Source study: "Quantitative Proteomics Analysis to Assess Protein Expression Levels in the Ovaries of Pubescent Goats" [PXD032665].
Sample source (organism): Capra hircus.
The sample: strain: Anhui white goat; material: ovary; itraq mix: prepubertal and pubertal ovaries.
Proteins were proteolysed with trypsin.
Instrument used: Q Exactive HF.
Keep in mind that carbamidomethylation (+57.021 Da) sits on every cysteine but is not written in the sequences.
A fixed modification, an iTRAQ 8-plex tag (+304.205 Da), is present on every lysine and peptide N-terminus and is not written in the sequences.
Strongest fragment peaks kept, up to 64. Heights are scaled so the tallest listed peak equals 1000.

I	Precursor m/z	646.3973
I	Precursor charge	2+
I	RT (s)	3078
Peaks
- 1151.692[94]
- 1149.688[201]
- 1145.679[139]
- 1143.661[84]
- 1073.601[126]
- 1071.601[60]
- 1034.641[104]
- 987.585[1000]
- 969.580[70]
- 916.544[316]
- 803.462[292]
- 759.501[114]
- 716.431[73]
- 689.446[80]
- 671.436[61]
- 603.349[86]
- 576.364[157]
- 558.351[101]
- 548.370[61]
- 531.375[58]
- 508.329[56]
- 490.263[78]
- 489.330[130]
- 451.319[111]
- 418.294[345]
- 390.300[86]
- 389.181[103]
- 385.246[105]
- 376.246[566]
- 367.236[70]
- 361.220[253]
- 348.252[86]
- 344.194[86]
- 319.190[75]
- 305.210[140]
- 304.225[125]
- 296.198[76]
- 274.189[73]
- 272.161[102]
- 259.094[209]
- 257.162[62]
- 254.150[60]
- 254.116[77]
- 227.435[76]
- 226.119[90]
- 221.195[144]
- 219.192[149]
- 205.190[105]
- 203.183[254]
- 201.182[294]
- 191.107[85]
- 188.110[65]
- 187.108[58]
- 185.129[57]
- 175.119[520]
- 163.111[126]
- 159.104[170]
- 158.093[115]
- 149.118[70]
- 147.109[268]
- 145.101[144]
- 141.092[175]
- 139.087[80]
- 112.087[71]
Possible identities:
#1 AISLIESVR | 0.99
Modifications: only the fixed ones
Calculated mass: 1290.7814 Da
Mass error: -1.1 ppm
Share of listed intensity explained: 35%
Bonds covered: 8 of 8
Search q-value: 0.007
Observed mass: 1290.780 Da
Cleavage: one end was not made by the enzyme
Order not shown by the fragments: none
Marked peaks: {"112.09": "R-NH3 immonium", "158.09": "y1-NH3", "175.12": "y1", "257.16": "y2-NH3", "274.19": "y2", "344.19": "y3-NH3", "348.25": "a1", "361.22": "y3", "376.25": "b1", "489.33": "b2", "490.26": "y4", "548.37": "a3", "558.35": "b3-H2O", "576.36": "b3", "603.35": "y5", "671.44": "b4-H2O", "689.45": "b4", "716.43": "y6", "803.46": "y7", "916.54": "y8"}